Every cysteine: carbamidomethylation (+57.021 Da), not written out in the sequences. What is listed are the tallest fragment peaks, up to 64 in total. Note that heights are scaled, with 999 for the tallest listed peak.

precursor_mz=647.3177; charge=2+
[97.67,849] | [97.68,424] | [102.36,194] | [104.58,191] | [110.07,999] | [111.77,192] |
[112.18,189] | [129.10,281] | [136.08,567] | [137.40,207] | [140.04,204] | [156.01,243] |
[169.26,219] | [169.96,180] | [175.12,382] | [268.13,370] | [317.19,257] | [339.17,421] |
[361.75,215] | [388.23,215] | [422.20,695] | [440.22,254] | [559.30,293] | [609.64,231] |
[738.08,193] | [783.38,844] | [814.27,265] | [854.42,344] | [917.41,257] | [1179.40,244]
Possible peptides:
1. IN[Ammonia-loss]GATAHSGNAAAR 70%
Annotated peaks: immonium H 110.07, y8 783.38, b5-H2O 422.20, b4 339.17, y1 175.12, b3 268.13, y9 854.42, y6 559.30, y3 317.19, b5 440.22, y4 388.23

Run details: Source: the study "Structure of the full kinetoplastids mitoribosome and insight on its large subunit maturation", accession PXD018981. Organisms in this study: Leishmania tarentolae and Trypanosoma cruzi cruzi. Digestion: trypsin. Spectra were acquired by HCD fragmentation; the instrument was Q Exactive.